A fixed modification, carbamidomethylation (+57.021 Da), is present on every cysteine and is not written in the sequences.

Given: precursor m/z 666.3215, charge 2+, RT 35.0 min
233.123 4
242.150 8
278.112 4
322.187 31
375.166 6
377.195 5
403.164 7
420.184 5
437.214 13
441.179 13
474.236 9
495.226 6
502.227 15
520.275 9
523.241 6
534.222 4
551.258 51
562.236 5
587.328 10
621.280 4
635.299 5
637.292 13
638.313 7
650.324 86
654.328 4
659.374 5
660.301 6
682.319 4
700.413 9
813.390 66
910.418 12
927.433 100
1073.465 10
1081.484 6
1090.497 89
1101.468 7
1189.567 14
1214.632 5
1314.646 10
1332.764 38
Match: AAVYNYVNDFR
Confidence: 99%
Mods: none
Precursor error: -1.6 ppm
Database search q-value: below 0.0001
Protein's organism: Flavobacterium johnsoniae
Measured neutral mass: 1330.628 Da
Order not fixed by the main ion series: F10-R11
Fragment annotation: 927.43 = y7 | 1090.50 = y8 | 650.32 = y5 | 813.39 = y6 | 551.26 = y4 | 322.19 = y2 | 502.23 = b5-NH3 | 1189.57 = y9 | 441.18 = int. YNY | 437.21 = y3 | 1073.47 = y8-NH3 | 242.15 = b3 | 420.18 = y3-NH3 | 654.33 = a6 | 682.32 = b6 | 278.11 = int. YN

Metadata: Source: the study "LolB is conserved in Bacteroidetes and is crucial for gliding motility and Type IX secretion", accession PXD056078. Material from Flavobacterium johnsoniae was analysed. Protein digestion was performed with trypsin. Measured on timsTOF Pro.